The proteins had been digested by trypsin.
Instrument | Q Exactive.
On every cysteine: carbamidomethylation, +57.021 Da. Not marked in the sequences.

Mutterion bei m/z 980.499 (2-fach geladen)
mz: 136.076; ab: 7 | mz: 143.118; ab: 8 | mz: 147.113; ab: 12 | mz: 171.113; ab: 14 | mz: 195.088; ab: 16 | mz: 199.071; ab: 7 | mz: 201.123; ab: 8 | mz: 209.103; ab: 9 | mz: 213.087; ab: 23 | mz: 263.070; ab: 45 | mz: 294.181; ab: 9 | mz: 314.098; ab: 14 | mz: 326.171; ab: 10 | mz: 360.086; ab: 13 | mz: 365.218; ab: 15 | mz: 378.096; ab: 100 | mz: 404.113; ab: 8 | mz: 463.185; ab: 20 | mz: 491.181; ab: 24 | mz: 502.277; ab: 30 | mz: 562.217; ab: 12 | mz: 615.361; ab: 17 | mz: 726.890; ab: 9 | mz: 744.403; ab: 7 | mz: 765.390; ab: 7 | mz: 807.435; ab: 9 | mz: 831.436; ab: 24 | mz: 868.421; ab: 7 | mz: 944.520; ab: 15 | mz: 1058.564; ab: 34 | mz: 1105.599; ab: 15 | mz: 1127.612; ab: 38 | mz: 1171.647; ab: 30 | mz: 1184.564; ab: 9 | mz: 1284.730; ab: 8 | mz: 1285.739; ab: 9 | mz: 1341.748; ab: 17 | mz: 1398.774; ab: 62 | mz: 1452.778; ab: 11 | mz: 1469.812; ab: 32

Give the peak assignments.
y1+ +K	147.113
y2+ +F	294.181
y3+ +A	365.218
y4+ +H	502.277
y5+ +L	615.361
y6+ +E	744.403
y7+ +S	831.436
y8+ +L	944.520
y9+ +N	1058.564
y10+ +I	1171.647
y11+ +L	1284.730
y12+ +G	1341.748
y13+ +G	1398.774
y14+ +A	1469.812
b2+ +M[+15.9949]D	263.070
b3+ +D	378.096
b4+ +L	491.181
b5+ +A	562.217
y14-NH3+	1452.778
y14-NH3++	726.890
b2-CH4SO+	199.071
b3-CH4SO+	314.098
b3-H2O+	360.086
a4+	463.185
internal-GL-CO	143.118
internal-GL	171.113
internal-LS	201.123
internal-HA	209.103
y11+ isotope	1285.739

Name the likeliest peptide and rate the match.
M[+15.9949]DDLAGGLINLSELHAFK (high)

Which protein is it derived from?
Globin domain-containing protein (LOC127357144, A0A8P4KH56), residues 75 to 92.

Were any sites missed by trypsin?
No site was missed.